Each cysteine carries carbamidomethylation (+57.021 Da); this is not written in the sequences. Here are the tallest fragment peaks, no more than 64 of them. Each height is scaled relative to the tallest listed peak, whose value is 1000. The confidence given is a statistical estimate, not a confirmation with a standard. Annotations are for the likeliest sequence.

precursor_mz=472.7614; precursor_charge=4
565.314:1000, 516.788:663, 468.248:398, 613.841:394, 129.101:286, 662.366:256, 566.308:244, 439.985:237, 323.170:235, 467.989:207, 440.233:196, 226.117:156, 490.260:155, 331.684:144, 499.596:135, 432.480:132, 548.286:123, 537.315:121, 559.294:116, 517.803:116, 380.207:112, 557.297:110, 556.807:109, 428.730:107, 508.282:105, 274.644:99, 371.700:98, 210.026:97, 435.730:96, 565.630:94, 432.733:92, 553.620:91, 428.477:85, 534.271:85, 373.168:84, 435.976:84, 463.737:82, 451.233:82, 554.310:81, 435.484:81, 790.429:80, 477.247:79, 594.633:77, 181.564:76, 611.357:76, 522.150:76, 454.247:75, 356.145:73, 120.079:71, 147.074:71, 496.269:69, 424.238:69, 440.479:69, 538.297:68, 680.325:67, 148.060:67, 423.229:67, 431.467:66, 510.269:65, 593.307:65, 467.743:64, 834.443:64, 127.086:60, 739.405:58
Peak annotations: 537.315 -> y5, 516.788 -> y10^2+, 613.841 -> y12^2+ +PP, 739.405 -> y15^2+ +GPP, 468.248 -> b5, 565.314 -> b6 +P, 662.366 -> b7 +P, 331.684 -> b7^2+, 380.207 -> b8^2+ +P, 428.730 -> b9^2+ +P, 423.229 -> y4-17, 790.429 -> y8-17, 508.282 -> y10-17^2+, 556.807 -> y11-17^2+, 451.233 -> b5-17, 226.117 -> b5-17^2+, 548.286 -> b6-17, 274.644 -> b6-17^2+, 323.170 -> b7-17^2+, 371.700 -> b8-17^2+, 477.247 -> internal PQGPP
Assignment: GKPQGPPPPPQGGRPPRPA (90%)
Modified residues: none; Precursor error: -3.3 ppm; Matched intensity: 51%; Bonds covered: 7 of 18; Protein: Basic salivary proline-rich protein 4 (PRB4, P10163); Protein positions: 285-303; Protein's organism: Homo sapiens; Residues the ladder does not order: G1-Q4, P10-R14, P15-A19

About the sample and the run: Taxonomy: Homo sapiens. Experimental condition: material: tear fluid; extract: endogenous peptides (10 kDa filtrate). Enzyme: none (no digestion step). Mass spectrometer Orbitrap Eclipse, fragmentation HCD.